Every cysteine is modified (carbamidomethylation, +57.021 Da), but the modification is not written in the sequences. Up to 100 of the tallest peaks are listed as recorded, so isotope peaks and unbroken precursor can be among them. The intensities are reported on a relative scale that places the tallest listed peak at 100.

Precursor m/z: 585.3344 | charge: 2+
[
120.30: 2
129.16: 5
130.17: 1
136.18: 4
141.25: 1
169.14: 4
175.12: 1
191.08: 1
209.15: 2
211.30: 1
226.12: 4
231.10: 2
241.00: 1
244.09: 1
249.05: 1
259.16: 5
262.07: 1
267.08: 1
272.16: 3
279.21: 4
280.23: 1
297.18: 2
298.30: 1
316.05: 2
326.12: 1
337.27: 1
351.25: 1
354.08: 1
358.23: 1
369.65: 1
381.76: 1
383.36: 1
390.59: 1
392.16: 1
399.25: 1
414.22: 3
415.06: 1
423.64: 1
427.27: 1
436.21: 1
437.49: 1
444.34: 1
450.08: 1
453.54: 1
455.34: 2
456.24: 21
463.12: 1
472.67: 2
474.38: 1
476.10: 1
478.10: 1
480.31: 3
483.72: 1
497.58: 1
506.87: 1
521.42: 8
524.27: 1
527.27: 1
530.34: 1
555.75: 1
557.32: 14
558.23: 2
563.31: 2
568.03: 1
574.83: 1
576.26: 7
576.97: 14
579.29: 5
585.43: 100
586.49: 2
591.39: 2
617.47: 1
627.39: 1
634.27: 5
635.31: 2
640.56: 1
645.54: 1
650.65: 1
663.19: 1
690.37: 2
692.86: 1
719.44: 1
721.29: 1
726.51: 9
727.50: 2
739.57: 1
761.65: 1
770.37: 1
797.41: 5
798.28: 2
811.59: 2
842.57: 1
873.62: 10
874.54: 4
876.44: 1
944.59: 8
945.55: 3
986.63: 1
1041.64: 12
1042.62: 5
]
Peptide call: KPAFFVAHPR [very high]
Error: +3.2 ppm; Explained intensity: 28%; Backbone bonds with an ion: 8 of 9; Order not shown by the fragments: A7-H8
Peak annotations:
ion	m/z
immonium F	120.30
y1	175.12
b2-NH3	209.15
b2	226.12
y2	272.16
b3-H2O	279.21
b3	297.18
b4-NH3	427.27
b4	444.34
y4	480.31
y9(2+)	521.42
p-H2O(2+)	576.26
y5	579.29
b5	591.39
b6	690.37
y6	726.51
y6 M+1	727.50
y7	873.62
y7 M+1	874.54
y8	944.59
y8 M+1	945.55
y9	1041.64
y9 M+1	1042.62

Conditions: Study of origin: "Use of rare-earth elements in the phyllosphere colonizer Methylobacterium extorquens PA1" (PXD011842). The biological material was derived from Methylorubrum extorquens PA1. The digesting enzyme was trypsin. The measurements used Orbitrap Fusion as the mass spectrometer and HCD for fragmentation. Fragments were measured at unit resolution, so match them within 0.5 m/z.